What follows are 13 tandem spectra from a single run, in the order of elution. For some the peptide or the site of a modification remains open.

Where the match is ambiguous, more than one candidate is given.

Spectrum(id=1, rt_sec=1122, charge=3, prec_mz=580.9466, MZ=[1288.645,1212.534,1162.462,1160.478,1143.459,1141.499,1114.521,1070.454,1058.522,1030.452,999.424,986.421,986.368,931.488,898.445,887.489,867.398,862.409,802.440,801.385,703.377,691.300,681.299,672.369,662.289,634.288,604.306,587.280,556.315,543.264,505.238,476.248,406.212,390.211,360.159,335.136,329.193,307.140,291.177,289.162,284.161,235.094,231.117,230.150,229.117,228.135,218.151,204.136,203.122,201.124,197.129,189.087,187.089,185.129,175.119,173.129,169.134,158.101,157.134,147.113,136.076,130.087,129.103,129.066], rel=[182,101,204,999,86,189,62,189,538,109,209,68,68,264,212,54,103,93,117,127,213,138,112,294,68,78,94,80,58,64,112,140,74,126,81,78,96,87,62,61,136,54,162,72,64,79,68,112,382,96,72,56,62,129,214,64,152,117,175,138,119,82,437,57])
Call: TSIVQAAAGGGHGGGGGSN(+0.98)GK, leaning
Peak assignments: [(129.103, "y1-H2O"), (999.424, "y13"), (1070.454, "y14"), (1141.499, "y15"), (147.113, "y1"), (691.300, "y9"), (284.161, "b3-H2O"), (204.136, "y2"), (1212.534, "y16"), (130.087, "y1-NH3"), (662.289, "y17-NH3(2+)"), (189.087, "b2")]

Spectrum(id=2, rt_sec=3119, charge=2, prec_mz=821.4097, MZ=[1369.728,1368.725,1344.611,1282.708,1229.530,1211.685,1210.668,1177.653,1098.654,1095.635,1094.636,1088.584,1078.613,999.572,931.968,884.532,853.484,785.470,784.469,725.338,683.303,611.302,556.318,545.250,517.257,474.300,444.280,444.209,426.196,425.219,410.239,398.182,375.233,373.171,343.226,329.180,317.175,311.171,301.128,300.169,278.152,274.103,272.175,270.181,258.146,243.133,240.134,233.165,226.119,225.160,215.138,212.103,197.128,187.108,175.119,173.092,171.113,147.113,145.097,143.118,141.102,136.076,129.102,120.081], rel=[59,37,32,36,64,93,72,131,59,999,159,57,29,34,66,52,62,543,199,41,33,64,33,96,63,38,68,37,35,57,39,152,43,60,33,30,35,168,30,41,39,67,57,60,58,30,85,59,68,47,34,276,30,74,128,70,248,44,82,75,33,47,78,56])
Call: IWLN(+0.98)GQEEDVGQPR, doubtful; or IWLNGQEEDVGQPR via the M+1 peak, doubtful
Either deamidation, or the instrument picked a heavier isotope.
Peak assignments (top candidate): [(175.119, "y1"), (1229.530, "y11"), (272.175, "y2"), (300.169, "b2"), (556.318, "y5")]

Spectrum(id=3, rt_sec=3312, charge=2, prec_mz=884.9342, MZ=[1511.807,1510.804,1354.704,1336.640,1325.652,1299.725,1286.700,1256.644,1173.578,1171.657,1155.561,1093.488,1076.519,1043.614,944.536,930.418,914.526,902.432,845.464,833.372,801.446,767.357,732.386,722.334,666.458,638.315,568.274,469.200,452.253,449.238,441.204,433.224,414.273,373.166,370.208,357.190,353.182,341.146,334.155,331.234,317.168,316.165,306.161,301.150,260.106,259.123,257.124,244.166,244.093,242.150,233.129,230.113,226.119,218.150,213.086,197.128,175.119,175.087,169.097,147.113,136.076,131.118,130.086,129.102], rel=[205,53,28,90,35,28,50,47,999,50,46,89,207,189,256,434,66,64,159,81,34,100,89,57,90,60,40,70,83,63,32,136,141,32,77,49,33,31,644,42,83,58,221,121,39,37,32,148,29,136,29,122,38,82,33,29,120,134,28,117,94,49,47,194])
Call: FWVYPPEKGQ(+0.98)EYPK, fairly confident
Elemental formula: C87H117N17O23
Theoretical neutral mass: 1767.8508 Da
Bond coverage: 7 of 13
Peak assignments: [(1173.578, "y10"), (334.155, "b2"), (306.161, "a2"), (1076.519, "y9"), (129.102, "y1-H2O"), (244.166, "y2"), (433.224, "b3"), (147.113, "y1"), (136.076, "imm Y"), (1336.640, "y11"), (452.253, "int(PPEK)"), (638.315, "int(PPEKGQ(+0.98))"), (722.334, "y6"), (130.086, "y1-NH3"), (1155.561, "y10-H2O")]

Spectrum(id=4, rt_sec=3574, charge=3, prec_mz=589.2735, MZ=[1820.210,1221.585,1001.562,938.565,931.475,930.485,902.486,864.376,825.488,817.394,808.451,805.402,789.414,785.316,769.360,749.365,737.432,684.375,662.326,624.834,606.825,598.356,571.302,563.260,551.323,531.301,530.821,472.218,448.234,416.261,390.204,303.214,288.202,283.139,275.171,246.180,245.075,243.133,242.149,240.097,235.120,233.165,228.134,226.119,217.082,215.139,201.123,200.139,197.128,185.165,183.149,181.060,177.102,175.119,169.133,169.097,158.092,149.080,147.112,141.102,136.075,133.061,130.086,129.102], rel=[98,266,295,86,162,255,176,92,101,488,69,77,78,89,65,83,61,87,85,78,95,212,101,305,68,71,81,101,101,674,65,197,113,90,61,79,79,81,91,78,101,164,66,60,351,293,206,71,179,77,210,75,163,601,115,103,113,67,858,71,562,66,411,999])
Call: DEN(+0.98)GKPIFDSVDLC(+57.02)R, fairly confident
Elemental formula: C74H116N20O28S
Theoretical neutral mass: 1764.7989 Da
Bond coverage: 8 of 14
Peak assignments: [(175.119, "y1"), (817.394, "y14-NH3(2+)"), (217.082, "a2"), (563.260, "y4"), (1221.585, "y10"), (158.092, "y1-NH3"), (448.234, "y3"), (864.376, "y7"), (662.326, "y5"), (749.365, "y6"), (245.075, "b2")]

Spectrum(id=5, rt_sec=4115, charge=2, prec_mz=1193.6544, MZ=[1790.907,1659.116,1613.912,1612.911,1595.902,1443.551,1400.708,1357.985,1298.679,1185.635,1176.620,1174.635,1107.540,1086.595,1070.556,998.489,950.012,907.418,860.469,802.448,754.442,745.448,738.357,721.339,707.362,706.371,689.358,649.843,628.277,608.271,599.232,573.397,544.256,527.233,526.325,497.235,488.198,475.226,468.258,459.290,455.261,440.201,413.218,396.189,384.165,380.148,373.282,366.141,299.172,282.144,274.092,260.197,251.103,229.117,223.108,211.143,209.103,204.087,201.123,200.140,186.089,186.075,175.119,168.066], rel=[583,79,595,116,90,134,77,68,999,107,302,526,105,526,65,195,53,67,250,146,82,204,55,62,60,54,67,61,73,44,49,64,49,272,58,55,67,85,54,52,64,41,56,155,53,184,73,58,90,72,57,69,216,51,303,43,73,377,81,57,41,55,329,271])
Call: QVANMTKPTTIIEVN(+0.98)GDTVIIK, fairly confident
Elemental formula: C104H180N26O35S
Theoretical neutral mass: 2385.2825 Da
Bond coverage: 10 of 21
Peak assignments: [(1613.912, "y15"), (527.233, "b5-NH3"), (860.469, "y8"), (745.448, "y7"), (396.189, "b4-NH3"), (1185.635, "b11"), (299.172, "b3"), (1595.902, "y15-H2O"), (373.282, "y3"), (628.277, "b6-NH3"), (282.144, "b3-NH3"), (260.197, "y2"), (573.397, "y5"), (526.325, "int(PTTII)"), (200.140, "a2"), (413.218, "b4"), (544.256, "b5")]

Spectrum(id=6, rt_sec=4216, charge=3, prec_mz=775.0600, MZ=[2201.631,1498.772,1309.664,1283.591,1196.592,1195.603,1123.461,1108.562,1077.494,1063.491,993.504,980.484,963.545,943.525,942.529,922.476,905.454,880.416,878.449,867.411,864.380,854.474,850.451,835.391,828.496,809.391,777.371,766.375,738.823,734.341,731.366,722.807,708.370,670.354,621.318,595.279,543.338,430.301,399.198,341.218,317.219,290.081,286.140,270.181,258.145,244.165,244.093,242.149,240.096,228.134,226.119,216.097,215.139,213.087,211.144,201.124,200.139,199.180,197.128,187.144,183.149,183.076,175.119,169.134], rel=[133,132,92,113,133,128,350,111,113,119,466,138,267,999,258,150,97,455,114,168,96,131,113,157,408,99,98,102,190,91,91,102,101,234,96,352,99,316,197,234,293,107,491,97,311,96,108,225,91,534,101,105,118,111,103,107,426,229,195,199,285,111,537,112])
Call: N(+0.98)GLLTEHNIC(+57.02)EVNGQNVIGLK, fairly confident
Elemental formula: C98H163N29O34S
Theoretical neutral mass: 2322.1638 Da
Bond coverage: 8 of 20
Peak assignments: [(286.140, "b3"), (993.504, "b9"), (880.416, "b8"), (828.496, "y8"), (430.301, "y4"), (258.145, "a3"), (317.219, "y3"), (942.529, "y9"), (399.198, "int(VNGQ)"), (766.375, "b7"), (270.181, "int(VIG)")]

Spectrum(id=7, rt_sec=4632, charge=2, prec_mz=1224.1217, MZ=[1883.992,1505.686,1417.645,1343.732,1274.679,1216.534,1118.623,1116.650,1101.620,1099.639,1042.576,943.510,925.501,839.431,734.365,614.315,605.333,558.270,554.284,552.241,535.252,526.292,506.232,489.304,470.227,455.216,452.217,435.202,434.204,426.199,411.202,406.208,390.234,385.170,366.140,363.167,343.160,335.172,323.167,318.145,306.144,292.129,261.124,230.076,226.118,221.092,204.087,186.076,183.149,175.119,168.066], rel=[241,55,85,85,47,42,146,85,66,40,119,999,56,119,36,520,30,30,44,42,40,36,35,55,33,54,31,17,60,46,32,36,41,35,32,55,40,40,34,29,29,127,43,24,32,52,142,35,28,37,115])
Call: GYAAAEPTAN(+0.98)GVSTLVPIEDVGSVK via the M+1 peak, fairly confident
Elemental formula: C107H172N26O39
Theoretical neutral mass: 2445.2275 Da
Bond coverage: 10 of 24
Peak assignments: [(943.510, "y9"), (1883.992, "y19"), (292.129, "b3"), (1042.576, "y10"), (1343.732, "y13"), (434.204, "b5"), (925.501, "y9-H2O"), (363.167, "b4"), (489.304, "y5"), (455.216, "int(PIED)"), (221.092, "b2"), (554.284, "int(PIEDV)"), (390.234, "y4"), (343.160, "int(AAAE)"), (335.172, "a4"), (406.208, "a5"), (385.170, "int(PTAN(+0.98))"), (306.144, "int(YAA)")]

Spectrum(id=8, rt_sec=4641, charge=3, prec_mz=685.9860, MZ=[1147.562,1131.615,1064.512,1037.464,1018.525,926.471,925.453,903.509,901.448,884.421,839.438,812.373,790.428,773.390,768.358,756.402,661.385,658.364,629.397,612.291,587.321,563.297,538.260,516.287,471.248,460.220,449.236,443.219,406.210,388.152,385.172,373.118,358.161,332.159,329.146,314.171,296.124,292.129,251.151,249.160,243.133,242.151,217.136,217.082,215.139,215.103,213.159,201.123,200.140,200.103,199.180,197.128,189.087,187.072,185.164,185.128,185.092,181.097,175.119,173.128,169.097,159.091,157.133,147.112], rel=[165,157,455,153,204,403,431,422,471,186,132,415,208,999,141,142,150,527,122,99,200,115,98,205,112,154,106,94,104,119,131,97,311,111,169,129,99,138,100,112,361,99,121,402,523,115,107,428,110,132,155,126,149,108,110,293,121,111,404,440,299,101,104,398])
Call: SESDPAYQLYQDAANNLR via the M+1 peak, fairly confident
Elemental formula: C87H131N25O33
Theoretical neutral mass: 2053.9341 Da
Bond coverage: 8 of 17
Peak assignments: [(773.390, "y7"), (658.364, "y6"), (901.448, "y8"), (1064.512, "y9"), (175.119, "y1"), (217.082, "b2"), (516.287, "y4"), (587.321, "y5"), (884.421, "y8-NH3"), (460.220, "int(PAYQ)"), (189.087, "a2"), (332.159, "int(PAY)")]

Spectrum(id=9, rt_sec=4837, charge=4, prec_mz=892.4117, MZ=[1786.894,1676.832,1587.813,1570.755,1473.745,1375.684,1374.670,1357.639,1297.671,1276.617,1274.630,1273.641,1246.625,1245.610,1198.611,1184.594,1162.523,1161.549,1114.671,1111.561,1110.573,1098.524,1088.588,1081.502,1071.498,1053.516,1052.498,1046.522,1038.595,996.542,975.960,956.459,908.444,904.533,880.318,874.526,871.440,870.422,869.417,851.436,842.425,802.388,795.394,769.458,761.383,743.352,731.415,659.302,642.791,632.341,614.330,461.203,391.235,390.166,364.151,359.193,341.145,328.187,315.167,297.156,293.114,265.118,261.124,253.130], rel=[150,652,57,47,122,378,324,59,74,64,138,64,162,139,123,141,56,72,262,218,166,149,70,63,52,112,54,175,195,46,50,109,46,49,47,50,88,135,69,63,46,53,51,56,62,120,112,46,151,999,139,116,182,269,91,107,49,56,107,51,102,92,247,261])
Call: DGSC(+57.02)SVEYVPYEAGTYSLNVTYGGHQVPGSPFK via the M+1 peak, leaning; or DGSC(+57.02)SVEYVPYEAGTYSLN(+0.98)VTYGGHQVPGSPFK, doubtful
Either deamidation, or the instrument picked a heavier isotope.
Peak assignments (top candidate): [(632.341, "y6"), (1375.684, "y13+i"), (1374.670, "y13"), (390.166, "int(PYE)"), (391.235, "y3"), (1046.522, "y20-NH3(2+)"), (1110.573, "y11"), (614.330, "y6-H2O"), (1473.745, "y14"), (461.203, "int(PYEA)"), (731.415, "y7"), (315.167, "int(SLN)"), (364.151, "int(YEA)"), (1276.617, "y24-NH3(2+)"), (1273.641, "y12"), (1357.639, "y13-NH3"), (1587.813, "y15"), (297.156, "int(SLN-H2O)"), (1570.755, "y15-NH3"), (880.318, "b8-H2O"), (842.425, "y8-NH3"), (996.542, "y9")]

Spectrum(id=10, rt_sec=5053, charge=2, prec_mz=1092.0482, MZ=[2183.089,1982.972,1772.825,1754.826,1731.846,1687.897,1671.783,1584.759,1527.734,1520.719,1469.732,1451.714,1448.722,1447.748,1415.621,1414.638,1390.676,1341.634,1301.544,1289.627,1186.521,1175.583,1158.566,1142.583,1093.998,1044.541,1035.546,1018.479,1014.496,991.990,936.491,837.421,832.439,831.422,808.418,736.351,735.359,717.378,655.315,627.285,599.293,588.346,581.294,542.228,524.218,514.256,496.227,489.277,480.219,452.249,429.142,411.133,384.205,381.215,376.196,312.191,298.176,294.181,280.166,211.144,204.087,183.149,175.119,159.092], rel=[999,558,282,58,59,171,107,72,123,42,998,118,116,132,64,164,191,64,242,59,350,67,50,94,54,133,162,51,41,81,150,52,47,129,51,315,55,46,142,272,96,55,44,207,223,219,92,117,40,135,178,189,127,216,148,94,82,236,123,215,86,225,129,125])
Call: LSPITSDPTEAAAVGAVEASFK with a sodium ion in place of a proton (+21.982 Da) (unlocalised), fairly confident
Peak assignments: [(2183.089, "precursor"), (1982.972, "y20"), (736.351, "b7"), (1772.825, "y18"), (294.181, "y2"), (381.215, "y3"), (452.249, "y4"), (1447.748, "y15"), (280.166, "b3-H2O"), (1671.783, "y17"), (312.191, "int(PIT)"), (298.176, "b3"), (991.990, "y20(2+)"), (1584.759, "y16"), (1731.846, "b18"), (1754.826, "y18-H2O"), (808.418, "y8"), (581.294, "y5")]

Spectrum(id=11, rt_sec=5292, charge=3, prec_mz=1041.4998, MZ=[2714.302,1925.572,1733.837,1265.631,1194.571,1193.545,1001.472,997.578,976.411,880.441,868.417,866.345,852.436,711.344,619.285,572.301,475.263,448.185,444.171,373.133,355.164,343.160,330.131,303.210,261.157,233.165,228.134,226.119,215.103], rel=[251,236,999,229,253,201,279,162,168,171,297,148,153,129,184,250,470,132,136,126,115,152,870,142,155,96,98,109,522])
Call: DVDVQIDQEAYLPEEIAGGVEVYN(+0.98)GDRK, fairly confident
Elemental formula: C135H208N34O51
Theoretical neutral mass: 3121.4728 Da
Bond coverage: 8 of 27
Peak assignments: [(1733.837, "y16"), (330.131, "b3"), (215.103, "b2"), (475.263, "y4"), (1194.571, "y11"), (1265.631, "y12"), (852.436, "y7"), (343.160, "int(DVQ)"), (303.210, "y2"), (444.171, "int(DQEA)"), (373.133, "int(DQE)"), (228.134, "int(VQ)")]

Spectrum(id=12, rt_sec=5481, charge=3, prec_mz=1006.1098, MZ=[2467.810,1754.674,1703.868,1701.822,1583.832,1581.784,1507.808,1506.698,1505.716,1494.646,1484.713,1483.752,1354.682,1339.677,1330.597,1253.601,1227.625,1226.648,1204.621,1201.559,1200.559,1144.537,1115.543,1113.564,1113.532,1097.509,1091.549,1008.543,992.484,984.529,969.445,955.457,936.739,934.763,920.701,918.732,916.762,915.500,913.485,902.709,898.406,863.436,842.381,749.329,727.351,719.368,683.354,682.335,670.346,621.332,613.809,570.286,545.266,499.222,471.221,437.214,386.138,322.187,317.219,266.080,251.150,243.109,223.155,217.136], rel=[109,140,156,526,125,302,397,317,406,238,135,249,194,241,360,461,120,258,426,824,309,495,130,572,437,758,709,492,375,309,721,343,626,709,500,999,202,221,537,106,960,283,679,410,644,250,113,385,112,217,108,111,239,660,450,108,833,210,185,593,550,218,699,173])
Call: NQLDVLC(+57.02)C(+57.02)VEGAADDTGVQASESC(+57.02)LFR via the M+2 peak, fairly confident
Elemental formula: C122H196N36O47S3
Theoretical neutral mass: 3013.3216 Da
Bond coverage: 9 of 26
Peak assignments: [(898.406, "y7"), (1097.509, "y9"), (969.445, "y8"), (1253.601, "y11"), (471.221, "b4"), (682.335, "y5"), (243.109, "b2"), (322.187, "y2"), (570.286, "b5")]

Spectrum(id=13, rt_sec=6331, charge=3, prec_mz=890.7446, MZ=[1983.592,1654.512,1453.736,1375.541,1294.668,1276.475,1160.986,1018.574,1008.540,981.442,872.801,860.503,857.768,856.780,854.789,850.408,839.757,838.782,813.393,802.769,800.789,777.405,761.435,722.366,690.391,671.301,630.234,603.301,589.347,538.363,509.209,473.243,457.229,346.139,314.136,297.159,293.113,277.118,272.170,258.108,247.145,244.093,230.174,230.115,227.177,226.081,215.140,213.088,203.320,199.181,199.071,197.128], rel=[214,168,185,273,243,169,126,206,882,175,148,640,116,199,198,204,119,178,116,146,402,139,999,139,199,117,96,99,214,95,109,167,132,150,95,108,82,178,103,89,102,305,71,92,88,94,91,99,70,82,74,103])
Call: YSYHSDSN(+0.98)GTYVFESAVATVMALR via the M+1 peak, fairly confident
Elemental formula: C118H173N29O40S
Theoretical neutral mass: 2668.2115 Da
Bond coverage: 7 of 23
Peak assignments: [(761.435, "y7"), (860.503, "y8"), (1375.541, "b12"), (1294.668, "y12"), (589.347, "y5"), (1018.574, "y10"), (690.391, "y6"), (1276.475, "b11"), (630.234, "b11-NH3(2+)")]

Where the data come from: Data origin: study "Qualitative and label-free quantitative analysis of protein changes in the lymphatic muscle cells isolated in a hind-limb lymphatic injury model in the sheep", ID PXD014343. The sample is from Ovis aries. Proteins were cut into peptides with trypsin. Note that the instrument was Q Exactive.